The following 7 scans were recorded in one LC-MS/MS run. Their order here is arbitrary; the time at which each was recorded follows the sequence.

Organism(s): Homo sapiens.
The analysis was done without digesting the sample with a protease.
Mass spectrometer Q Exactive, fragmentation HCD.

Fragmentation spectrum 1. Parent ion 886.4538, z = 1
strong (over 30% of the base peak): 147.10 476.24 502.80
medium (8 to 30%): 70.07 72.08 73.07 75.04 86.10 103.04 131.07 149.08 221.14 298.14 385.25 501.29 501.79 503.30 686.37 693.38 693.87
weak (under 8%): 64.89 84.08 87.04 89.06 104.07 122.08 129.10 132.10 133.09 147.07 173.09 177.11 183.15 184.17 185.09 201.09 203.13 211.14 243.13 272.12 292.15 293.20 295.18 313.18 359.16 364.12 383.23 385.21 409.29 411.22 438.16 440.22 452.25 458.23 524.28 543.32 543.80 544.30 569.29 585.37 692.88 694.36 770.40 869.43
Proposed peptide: AEPLPSSSV (99%)
Peak identities:
  70.07 immonium P
  72.08 immonium V
  86.10 immonium L/I
  173.09 a2
  201.09 b2
  272.12 internal-PSS
  292.15 y3
  298.14 b3
  359.16 internal-PSSS
  383.23 a4
  385.21 internal-LPSS
  411.22 b4
  458.23 y5-H2O
  476.24 y5
  686.37 y7
  869.43 p-NH3
RT (min): 48.5

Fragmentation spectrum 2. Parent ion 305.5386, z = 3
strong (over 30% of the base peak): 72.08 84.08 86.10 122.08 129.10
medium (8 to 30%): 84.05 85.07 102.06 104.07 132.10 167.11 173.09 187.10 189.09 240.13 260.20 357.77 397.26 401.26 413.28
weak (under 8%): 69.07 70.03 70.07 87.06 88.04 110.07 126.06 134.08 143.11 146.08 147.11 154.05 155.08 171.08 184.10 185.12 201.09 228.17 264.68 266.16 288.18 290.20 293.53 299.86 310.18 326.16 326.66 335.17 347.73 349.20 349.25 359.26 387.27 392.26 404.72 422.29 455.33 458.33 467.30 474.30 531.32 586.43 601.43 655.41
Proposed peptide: AEKKVVKI (95%) or AEKKVVIK (5%)
More than one sequence is compatible with the scan.
Peak identities for the first candidate:
  72.08 immonium V
  84.05 immonium E-H2O
  84.08 immonium K-NH3
  86.10 immonium L/I
  102.06 immonium E
  132.10 y1
  173.09 a2
  201.09 b2
  260.20 y2
  299.86 p-NH3+++
  349.25 y6-NH3++
  357.77 y6++
  359.26 y3
  392.26 b7++
  413.28 y7-H2O++
  422.29 y7++
  455.33 internal-KKVV
  458.33 y4
  586.43 y5
  655.41 b6
RT (min): 19.1

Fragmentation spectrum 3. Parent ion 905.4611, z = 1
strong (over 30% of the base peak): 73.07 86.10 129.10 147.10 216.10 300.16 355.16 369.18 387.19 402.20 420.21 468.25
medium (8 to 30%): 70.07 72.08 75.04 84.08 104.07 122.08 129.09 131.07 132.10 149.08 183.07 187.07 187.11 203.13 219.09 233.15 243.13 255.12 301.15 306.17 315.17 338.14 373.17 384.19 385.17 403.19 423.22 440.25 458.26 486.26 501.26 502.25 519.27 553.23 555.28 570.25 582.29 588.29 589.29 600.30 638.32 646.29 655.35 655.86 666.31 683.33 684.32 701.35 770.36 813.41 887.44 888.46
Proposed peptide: GEISVNTSV (99%)
Peak identities:
  72.08 immonium V
  86.10 immonium L/I
  187.07 b2
  187.11 y2-H2O
  216.10 internal-NT
  243.13 internal-EI
  300.16 b3
  301.15 internal-SVN
  306.17 y3
  315.17 internal-VNT
  369.18 b4-H2O
  387.19 b4
  402.20 y4-H2O
  403.19 y4-NH3
  420.21 y4
  458.26 a5
  468.25 b5-H2O
  486.26 b5
  501.26 y5-H2O
  502.25 y5-NH3
  519.27 y5
  582.29 b6-H2O
  589.29 y6-NH3
  600.30 b6
  683.33 b7-H2O
  684.32 b7-NH3
  701.35 b7
  770.36 b8-H2O
  887.44 p-H2O
RT (min): 54.0

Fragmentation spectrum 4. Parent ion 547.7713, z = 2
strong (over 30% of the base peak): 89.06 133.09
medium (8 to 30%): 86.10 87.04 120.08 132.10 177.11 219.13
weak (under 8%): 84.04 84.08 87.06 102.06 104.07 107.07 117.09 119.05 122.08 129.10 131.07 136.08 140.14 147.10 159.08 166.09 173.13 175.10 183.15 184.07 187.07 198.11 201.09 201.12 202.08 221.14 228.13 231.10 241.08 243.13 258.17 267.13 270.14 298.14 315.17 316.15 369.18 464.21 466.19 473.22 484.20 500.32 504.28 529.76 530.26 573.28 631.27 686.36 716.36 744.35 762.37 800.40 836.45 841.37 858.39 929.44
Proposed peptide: EEKDFLNSL (99%)
Peak identities:
  84.04 immonium E-H2O
  84.08 immonium K-NH3
  86.10 immonium L/I
  87.06 immonium N
  102.06 a1
  120.08 immonium F
  132.10 y1
  201.12 y2-H2O
  219.13 y2
  231.10 a2
  241.08 b2-H2O
  315.17 y3-H2O
  316.15 y3-NH3
  369.18 b3-H2O
  473.22 b8-H2O++
  484.20 b4-H2O
  504.28 internal-KDFL
  631.27 b5-H2O
  744.35 b6-H2O
  762.37 b6
  836.45 y7
  858.39 b7-H2O
RT (min): 79.6

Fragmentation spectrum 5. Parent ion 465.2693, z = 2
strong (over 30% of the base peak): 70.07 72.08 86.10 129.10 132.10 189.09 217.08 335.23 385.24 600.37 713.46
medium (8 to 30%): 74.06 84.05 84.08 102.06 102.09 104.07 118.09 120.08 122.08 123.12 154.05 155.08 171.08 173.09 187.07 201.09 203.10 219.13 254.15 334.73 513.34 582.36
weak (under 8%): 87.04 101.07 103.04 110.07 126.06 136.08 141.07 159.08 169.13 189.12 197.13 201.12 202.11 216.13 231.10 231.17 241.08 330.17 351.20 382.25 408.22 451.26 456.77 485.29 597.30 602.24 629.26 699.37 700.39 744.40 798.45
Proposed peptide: SELSKPGVL (99%)
Peak identities:
  70.07 immonium P
  72.08 immonium V
  84.05 immonium E-H2O
  84.08 immonium K-NH3
  86.10 immonium L/I
  102.06 immonium E
  132.10 y1
  155.08 internal-PG
  189.09 a2
  201.12 internal-LS
  216.13 internal-SK
  217.08 b2
  231.17 y2
  254.15 internal-PGV
  330.17 b3
  385.24 y4
  513.34 y5
  582.36 y6-H2O
  600.37 y6
  699.37 b7
  713.46 y7
RT (min): 49.2

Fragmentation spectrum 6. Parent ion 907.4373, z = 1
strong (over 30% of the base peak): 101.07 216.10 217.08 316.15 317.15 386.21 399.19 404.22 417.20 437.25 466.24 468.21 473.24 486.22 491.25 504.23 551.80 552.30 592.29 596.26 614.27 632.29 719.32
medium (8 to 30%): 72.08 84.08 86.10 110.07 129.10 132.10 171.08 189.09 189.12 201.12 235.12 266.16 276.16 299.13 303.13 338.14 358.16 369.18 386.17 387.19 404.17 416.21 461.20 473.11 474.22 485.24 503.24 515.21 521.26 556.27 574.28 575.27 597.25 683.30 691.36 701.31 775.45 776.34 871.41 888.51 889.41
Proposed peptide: SEVTSQSGL (99%)
Peak identities:
  72.08 immonium V
  86.10 immonium L/I
  101.07 immonium Q
  132.10 y1
  189.09 a2
  189.12 y2
  201.12 internal-VT
  216.10 internal-SQ
  217.08 b2
  276.16 y3
  299.13 internal-TSQ-H2O
  303.13 internal-SQS
  316.15 b3
  317.15 internal-TSQ
  386.21 y4-H2O
  387.19 y4-NH3
  399.19 b4-H2O
  404.17 internal-TSQS
  416.21 internal-VTSQ
  417.20 b4
  473.24 y5-H2O
  474.22 y5-NH3
  486.22 b5-H2O
  491.25 y5
  504.23 b5
  574.28 y6-H2O
  575.27 y6-NH3
  592.29 y6
  614.27 b6-H2O
  632.29 b6
  691.36 y7
  701.31 b7-H2O
  719.32 b7
  776.34 b8
RT (min): 40.5

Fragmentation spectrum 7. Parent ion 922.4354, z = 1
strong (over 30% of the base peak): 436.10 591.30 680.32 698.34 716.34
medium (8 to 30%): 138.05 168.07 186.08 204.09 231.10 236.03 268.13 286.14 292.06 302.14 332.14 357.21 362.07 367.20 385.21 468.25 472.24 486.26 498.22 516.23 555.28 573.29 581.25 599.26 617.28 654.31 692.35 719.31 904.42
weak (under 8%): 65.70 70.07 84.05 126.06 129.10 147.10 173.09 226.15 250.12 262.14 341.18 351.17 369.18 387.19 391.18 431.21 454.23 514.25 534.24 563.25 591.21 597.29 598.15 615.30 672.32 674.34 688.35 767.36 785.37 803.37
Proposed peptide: TETPSTVST (99%)
Peak identities:
  70.07 immonium P
  84.05 immonium E-H2O
  231.10 b2
  268.13 internal-TPS-H2O
  286.14 internal-TPS
  332.14 b3
  385.21 internal-PSTV
  387.19 internal-TPST
  472.24 internal-PSTVS
  498.22 b5-H2O
  516.23 b5
  573.29 y6-H2O
  591.30 y6
  599.26 b6-H2O
  617.28 b6
  674.34 y7-H2O
  688.35 a7
  692.35 y7
  698.34 b7-H2O
  716.34 b7
  785.37 b8-H2O
  803.37 b8
  904.42 p-H2O
RT (min): 30.3